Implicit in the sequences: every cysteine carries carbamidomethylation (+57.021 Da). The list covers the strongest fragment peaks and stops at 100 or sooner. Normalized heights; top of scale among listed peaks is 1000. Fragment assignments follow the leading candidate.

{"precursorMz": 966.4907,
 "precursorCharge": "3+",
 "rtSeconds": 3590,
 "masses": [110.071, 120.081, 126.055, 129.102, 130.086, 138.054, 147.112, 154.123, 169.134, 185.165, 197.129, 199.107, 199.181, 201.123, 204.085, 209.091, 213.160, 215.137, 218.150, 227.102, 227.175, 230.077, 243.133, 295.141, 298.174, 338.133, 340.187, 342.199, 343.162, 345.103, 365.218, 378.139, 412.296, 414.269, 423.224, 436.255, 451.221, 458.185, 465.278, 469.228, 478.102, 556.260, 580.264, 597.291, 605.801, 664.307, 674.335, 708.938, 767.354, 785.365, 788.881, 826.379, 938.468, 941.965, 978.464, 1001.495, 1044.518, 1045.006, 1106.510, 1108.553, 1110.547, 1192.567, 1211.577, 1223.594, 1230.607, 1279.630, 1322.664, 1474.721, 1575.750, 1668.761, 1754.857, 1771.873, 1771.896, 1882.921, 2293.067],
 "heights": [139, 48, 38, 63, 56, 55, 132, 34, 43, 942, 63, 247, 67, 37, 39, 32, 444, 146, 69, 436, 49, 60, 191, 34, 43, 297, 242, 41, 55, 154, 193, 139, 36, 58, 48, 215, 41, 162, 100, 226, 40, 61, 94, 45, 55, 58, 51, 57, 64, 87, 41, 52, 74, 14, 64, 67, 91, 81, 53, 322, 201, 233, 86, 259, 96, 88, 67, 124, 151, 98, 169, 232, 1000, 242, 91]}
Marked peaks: {"147.112": "y1 +K", "218.150": "y2 +A", "365.218": "y3 +F", "436.255": "y4 +A", "1474.721": "y14", "1575.750": "y15 +T", "1771.896": "y17 +PV", "1044.518": "y20++ +STQ", "213.160": "b2 +VI", "342.199": "b3 +E", "1322.664": "b12", "129.102": "y1-H2O", "130.086": "y1-NH3", "201.123": "y2-NH3", "1754.857": "y17-NH3", "1882.921": "y18-NH3", "941.965": "y18-NH3++", "1108.553": "b10-H2O", "185.165": "a2", "169.134": "internal-PV-CO", "197.129": "internal-PV", "199.107": "internal-EP-CO", "199.181": "internal-LI-CO", "209.091": "internal-EP-H2O", "215.137": "internal-IE-CO", "227.102": "internal-EP", "227.175": "internal-LI", "243.133": "internal-IE", "298.174": "internal-PVT", "340.187": "internal-IEP", "469.228": "internal-IEPE", "556.260": "internal-PELES", "664.307": "internal-PVTNHD", "110.071": "Imm-H", "120.081": "Imm-F"}
Peptide: VIEPELESTQPVTNHDSSTNGLIAFAK
Estimated probability: 0.90
Mods: none; Error: +1.7 ppm; Matched intensity: 64%; Bond coverage: 10 of 26; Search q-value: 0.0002; Neutral mass: 2896.450 Da; Order taken from the database: V1-I2, P4-E7, S8-Q10, P11-V12, N14-I23

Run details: The sample was taken from Apis mellifera. The digestion used trypsin. The experiment used Q Exactive as its mass spectrometer.